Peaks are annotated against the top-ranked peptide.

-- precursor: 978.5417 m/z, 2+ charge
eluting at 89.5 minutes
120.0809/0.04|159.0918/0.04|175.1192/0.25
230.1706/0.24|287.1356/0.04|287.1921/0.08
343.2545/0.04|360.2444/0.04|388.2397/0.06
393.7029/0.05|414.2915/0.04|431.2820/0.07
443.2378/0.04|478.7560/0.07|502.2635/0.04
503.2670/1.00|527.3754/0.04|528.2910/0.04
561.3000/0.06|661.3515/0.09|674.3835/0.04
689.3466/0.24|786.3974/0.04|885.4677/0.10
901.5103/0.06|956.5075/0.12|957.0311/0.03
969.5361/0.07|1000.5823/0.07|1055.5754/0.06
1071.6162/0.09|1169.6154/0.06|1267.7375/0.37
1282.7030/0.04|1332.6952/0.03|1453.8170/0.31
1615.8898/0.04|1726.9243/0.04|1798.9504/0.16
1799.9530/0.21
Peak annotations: 175.1192 y(1) +R, 561.3000 y(5), 674.3835 y(6) +L, 901.5103 y(8) +NL, 1000.5823 y(9) +V, 1071.6162 y(10) +A, 1267.7375 y(12) +PV, 1453.8170 y(13) +W, 287.1921 b(1) +[+229.1629]-G, 388.2397 b(2) +T, 503.2670 b(3) +D, 689.3466 b(4) +W, 786.3974 b(5) +P, 885.4677 b(6) +V, 956.5075 b(7) +A, 1055.5754 b(8) +V, 1169.6154 b(9) +N, 1282.7030 b(10) +L, 287.1356 y(2)-NH3, 360.2444 a(2), 661.3515 a(4), 969.5361 precursor-H2O++, 159.0918 Imm-W, 230.1706 cleaved tag
Ranked matches: {"[+229.1629]-GTDWPVAVNLLGTVER": "high"}
Mods: a TMT 6/10/11-plex tag on the N-terminus
Elemental formula: C85[13C]4H143N22[15N]O26
Theoretical neutral mass: 1955.0679 Da
Backbone bonds with an ion: 12 of 15
Protein's organism: Synechococcus elongatus

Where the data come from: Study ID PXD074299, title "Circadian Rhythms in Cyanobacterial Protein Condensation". This sample is of Synechococcus elongatus PCC 7942 = FACHB-805 origin. Sample conditions: strain: PCC 7942; time: dawn; extract: soluble supernatant fraction. Enzymatic digestion was performed using trypsin. Run on Orbitrap Fusion Lumos, fragmented with HCD.